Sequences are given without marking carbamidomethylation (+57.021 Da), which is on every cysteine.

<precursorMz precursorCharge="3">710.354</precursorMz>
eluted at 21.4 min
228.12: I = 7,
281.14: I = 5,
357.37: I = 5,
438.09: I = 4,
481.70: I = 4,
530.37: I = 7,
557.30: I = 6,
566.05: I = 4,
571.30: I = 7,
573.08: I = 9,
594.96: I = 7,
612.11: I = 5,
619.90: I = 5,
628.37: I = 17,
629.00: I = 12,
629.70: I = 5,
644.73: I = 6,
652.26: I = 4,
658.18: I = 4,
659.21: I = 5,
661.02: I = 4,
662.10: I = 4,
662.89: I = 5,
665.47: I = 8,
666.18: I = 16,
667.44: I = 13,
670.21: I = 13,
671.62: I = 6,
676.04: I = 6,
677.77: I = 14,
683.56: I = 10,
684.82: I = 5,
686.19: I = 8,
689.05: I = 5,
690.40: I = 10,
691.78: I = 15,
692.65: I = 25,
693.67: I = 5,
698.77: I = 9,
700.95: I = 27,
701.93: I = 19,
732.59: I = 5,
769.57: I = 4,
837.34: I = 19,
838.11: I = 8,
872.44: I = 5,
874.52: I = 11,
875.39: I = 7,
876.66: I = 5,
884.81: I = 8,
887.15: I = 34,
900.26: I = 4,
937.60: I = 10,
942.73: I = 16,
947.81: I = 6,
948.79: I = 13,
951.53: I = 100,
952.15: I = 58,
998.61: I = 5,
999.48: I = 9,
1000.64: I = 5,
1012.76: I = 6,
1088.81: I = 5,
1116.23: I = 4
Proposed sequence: VQEVDTQAQKQPQSEAQKS - 0.99
Formula: C87H145N27O35
Calculated mass: 2128.0396 Da
Cleavages seen: 11 of 18
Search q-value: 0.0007
Stretches of unproven order: T6-Q7, A8-Q9, K10-Q11, P12-A16
What each peak is: 951.53 y17++, 887.15 y16++, 837.34 y15++, 628.37 b11++, 677.77 y18+++, 948.79 b17++, 874.52 y8, 999.48 b9, 884.81 b16++, 665.47 y12++, 571.30 b5, 228.12 b2, 875.39 y8 isotope, 1012.76 b18++, 357.37 b3, 1000.64 b9 isotope, 566.05 y10++

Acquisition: Proteolytic enzyme: trypsin. Acquisition details: instrument LTQ Orbitrap XL, fragmentation CID. The fragment scans are low resolution (about ±0.5 m/z).